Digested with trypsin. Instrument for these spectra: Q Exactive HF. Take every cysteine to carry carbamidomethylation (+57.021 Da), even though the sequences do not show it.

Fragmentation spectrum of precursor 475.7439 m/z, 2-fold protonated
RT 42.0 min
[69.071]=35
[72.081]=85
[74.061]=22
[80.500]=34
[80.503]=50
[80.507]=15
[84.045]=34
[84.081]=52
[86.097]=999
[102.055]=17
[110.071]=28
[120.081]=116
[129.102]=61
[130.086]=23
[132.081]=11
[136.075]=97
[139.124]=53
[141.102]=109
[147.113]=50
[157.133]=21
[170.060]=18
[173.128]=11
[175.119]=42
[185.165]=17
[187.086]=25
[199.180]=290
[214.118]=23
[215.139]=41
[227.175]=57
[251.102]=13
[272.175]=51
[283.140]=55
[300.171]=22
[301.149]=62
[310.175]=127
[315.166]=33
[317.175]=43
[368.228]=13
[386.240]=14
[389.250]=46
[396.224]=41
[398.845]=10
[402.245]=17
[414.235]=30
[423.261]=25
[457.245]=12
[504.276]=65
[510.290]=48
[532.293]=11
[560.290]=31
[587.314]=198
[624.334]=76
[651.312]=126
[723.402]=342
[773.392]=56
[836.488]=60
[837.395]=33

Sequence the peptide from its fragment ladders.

Charge 2+ and m/z 475.7439 put the neutral mass of the precursor at 949.473 Da.

Stepping through the y ions from the C-terminus, beginning from water plus a proton (19.018):
y1 175.119: +156.101 = R
y3 389.250: +214.131 = a gap, perhaps L/I + T
y4 504.276: +115.026 = D
y5 651.312: +147.036 = M(+15.99)
y6 837.395: +186.083 = W
From the final y ion to the full peptide (MH+): 113.09 = L/I

The steps fix LWM(+15.99)D[214.131 Da]R, where a mass stands for residues that they leave open. L is written for L/I.

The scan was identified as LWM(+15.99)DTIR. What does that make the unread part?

214.131 Da is TI, whose residues add up to 214.132.
Peptide mass: 949.469 Da (calculated).

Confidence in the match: 90%
Interpreted peaks:
  175.119 y1
  389.250 y3
  504.276 y4
  651.312 y5
  837.395 y6
  300.171 b2
  587.314 y5-CH4SO
  773.392 y6-CH4SO
  272.175 a2
  74.061 imm T
  86.097 imm L/I
Likely co-fragmented peptide: IIVNSLYK, charge 2, m/z 475.29; its peaks: y1 147.113, b2 227.175, y2 310.175, y3 423.261, y4 510.290, y5 624.334, y6 723.402, y7 836.488